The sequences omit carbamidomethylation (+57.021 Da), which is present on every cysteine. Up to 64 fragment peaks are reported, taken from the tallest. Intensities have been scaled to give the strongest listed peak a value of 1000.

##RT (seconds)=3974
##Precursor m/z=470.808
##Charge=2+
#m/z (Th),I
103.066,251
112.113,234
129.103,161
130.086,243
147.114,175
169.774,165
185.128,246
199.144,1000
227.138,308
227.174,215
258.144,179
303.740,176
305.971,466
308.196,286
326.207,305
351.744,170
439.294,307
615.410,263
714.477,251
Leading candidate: (+26)-LSVLLLEK
Estimated probability: 85%
Competing matches: none in contention
Modified residues: an acetaldehyde adduct on the N-terminus
Intensity explained: 69%
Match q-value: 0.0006
Source protein: Triokinase/FMN cyclase (TKFC, Q3LXA3)
Species: Homo sapiens
Measured neutral mass: 939.601 Da
Residues whose order the peaks leave open: L1-S2, L5-E7
Peak labels: y_1 = 147.11 | y_5 = 615.41 | y_6 = 714.48 | b_2 = 227.14 | b_3 = 326.21 | b_4 = 439.29 | y_1-18 = 129.10 | y_1-17 = 130.09 | y_2-18 = 258.14 | b_3-18 = 308.20 | a_1 = 112.11 | a_2 = 199.14

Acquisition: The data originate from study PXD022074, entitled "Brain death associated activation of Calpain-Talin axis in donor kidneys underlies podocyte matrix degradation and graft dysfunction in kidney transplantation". Material from Homo sapiens was analysed. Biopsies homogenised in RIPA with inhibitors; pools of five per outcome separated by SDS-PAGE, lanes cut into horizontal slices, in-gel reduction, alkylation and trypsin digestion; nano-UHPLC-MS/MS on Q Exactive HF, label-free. Experimental condition: run type: fraction series; material: kidney cortex biopsy, pooled; fraction: gel slice 12. Cleaved with trypsin. Acquisition was done on Q Exactive HF.